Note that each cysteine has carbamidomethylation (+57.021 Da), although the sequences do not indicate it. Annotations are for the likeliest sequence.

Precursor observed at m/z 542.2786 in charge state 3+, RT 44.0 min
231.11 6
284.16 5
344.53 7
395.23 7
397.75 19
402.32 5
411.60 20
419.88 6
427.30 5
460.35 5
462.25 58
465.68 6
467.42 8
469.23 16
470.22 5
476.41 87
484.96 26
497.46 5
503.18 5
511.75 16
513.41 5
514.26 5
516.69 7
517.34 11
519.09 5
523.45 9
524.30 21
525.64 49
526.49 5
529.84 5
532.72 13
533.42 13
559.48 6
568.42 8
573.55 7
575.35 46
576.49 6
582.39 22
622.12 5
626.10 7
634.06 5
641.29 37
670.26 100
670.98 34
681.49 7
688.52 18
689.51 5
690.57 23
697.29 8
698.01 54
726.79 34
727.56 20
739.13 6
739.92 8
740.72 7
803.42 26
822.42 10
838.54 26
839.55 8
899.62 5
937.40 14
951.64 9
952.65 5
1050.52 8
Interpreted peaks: [(462.25, "y4+"), (575.35, "y5+"), (688.52, "y6+"), (803.42, "y7+"), (402.32, "y7++"), (641.29, "y12++"), (698.01, "y13++"), (231.11, "b2+"), (822.42, "b8+"), (411.60, "b8++"), (937.40, "b9+"), (469.23, "b9++"), (1050.52, "b10+"), (525.64, "b10++"), (582.39, "b11++"), (690.57, "b13++"), (739.92, "b14++"), (576.49, "y5+ isotope"), (689.51, "y6+ isotope")]
Matches:
- DDIGHNGLDLISEVK [99%]
Molecular formula: C69H113N19O26; Precursor error: +2.2 ppm; Intensity explained: 41%; Backbone bonds with an ion: 8 of 14; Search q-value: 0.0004; Protein's organism: Bacillus subtilis; Specificity: one end was not made by the enzyme; Order not shown by the fragments: G4-L8, S12-E13

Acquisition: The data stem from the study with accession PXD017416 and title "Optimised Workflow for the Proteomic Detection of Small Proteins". Taxonomy: Bacillus subtilis subsp. subtilis str. 168. Experimental condition: strain: 168 trp+; material: cells (intracellular proteins); extract: Lys-C digest; method: LTQ Orbitrap Elite, CID. Precursor fragmentation: CID. Fragment masses are of low resolution, good to about 0.5 m/z.